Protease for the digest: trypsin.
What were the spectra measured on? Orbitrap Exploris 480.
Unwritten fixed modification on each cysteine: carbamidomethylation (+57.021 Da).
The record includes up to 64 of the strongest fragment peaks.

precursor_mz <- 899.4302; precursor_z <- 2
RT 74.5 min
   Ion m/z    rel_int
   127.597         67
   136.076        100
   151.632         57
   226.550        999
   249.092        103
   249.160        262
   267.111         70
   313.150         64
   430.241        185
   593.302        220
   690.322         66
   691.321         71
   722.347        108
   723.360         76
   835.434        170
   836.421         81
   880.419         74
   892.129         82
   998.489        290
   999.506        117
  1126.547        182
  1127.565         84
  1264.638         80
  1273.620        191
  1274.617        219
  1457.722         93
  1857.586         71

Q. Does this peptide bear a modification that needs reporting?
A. Yes, namely oxidation on M4.

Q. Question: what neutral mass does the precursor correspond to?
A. 1796.846 Da, which is the difference m/z − 1.00728 multiplied by 2.

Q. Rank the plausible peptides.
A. YITM[Oxidation]FQYLEYPASR - 99%

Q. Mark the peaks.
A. 430.241 y4, 593.302 y5, 722.347 y6, 835.434 y7, 998.489 y8, 1126.547 y9, 1273.620 y10, 249.160 a2, 249.092 int. TM[Oxidation], 136.076 Y immonium, 1274.617 y10 isotope

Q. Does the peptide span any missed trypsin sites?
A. No.

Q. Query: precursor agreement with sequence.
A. Taking 899.4295 as the calculated m/z, the error equals +0.8 ppm.